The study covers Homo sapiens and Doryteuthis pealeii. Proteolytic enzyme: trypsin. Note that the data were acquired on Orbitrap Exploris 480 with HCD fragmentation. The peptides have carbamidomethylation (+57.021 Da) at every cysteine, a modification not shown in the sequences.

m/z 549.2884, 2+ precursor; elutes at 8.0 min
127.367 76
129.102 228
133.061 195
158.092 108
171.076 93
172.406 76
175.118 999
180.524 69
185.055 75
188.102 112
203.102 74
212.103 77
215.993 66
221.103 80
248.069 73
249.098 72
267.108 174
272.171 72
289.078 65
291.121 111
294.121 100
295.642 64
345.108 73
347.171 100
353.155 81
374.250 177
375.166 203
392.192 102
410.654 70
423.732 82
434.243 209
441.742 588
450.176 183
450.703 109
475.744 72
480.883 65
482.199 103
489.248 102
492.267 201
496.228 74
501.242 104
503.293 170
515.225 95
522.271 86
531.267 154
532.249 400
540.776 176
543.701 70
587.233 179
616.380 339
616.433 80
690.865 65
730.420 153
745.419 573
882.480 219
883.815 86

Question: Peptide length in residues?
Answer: The peptide is 9 residues long.

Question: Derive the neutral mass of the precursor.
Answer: Taking the proton mass 1.00728 off the m/z and then multiplying by 2 gives 1096.562 Da.

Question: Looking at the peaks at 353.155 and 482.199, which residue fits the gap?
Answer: Between the peaks lies a gap of 129.044, matching glutamate (E), for which the residue mass is 129.043.

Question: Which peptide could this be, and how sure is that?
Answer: NTHELEKAR 0.99

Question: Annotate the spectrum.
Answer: 175.12 [y1], 441.74 [y7++], 745.42 [y6], 616.38 [y5], 882.48 [y7], 492.27 [y8++], 374.25 [y3], 540.78 [precursor-NH3++], 267.11 [HE internal], 503.29 [y4], 188.10 [a2], 158.09 [y1-NH3], 482.20 [b4], 353.16 [b3], 249.10 [HE-H2O internal]

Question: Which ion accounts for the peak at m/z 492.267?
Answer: The ion y8++ accounts for m/z 492.267: the last 8 residues (THELEKAR), charge 2+.